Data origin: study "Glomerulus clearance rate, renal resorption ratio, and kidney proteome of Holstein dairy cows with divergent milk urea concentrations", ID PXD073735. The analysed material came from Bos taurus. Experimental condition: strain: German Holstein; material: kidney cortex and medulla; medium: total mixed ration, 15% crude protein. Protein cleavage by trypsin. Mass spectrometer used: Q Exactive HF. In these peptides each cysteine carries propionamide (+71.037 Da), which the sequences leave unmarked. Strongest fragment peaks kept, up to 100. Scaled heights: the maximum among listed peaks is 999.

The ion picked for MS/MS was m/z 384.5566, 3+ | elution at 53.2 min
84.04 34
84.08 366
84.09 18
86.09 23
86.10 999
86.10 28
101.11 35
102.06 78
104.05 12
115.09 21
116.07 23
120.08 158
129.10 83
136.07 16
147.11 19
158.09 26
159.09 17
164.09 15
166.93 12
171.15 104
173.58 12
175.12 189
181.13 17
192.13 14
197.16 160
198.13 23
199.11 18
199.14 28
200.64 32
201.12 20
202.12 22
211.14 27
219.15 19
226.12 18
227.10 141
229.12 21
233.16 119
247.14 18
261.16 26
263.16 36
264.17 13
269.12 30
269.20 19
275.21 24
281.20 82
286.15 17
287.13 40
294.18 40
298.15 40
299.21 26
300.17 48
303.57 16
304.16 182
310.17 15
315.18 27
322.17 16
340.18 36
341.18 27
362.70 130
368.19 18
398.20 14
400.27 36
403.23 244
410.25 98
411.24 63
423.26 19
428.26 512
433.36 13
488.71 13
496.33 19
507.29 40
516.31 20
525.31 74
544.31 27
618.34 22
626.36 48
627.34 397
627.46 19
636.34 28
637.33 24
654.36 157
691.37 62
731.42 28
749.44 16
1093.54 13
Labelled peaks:
- y1 +R, 175.12
- y2 +E, 304.16
- y3 +V, 403.23
- y3^2, 202.12
- y4 +L, 516.31
- y5 +E[-18.0106], 627.34
- y6^2 +P, 362.70
- b2 +KW, 315.18
- b2^2, 158.09
- b3 +L, 428.26
- b4^2 +P, 263.16
- b5 +E[-18.0106], 636.34
- b6 +L, 749.44
- y2-18, 286.15
- y2-17, 287.13
- b2-17, 298.15
- b3-18, 410.25
- b3-17, 411.24
- b5-18, 618.34
- b6-18, 731.42
- a1, 101.11
- a3, 400.27
- int VE-28, 201.12
- int LP, 211.14
- int VE, 229.12
- int WL, 300.17
- imm(E-18), 84.04
- imm(K-17), 84.08
- imm(L/I), 86.10
- imm(E), 102.06
- imm(W), 159.09
Putative peptide: KWLPE[-18.0106]LVER - 0.90
Formula: C55H86N14O13
Monoisotopic mass: 1150.6499 Da
Bonds covered: 7 of 8
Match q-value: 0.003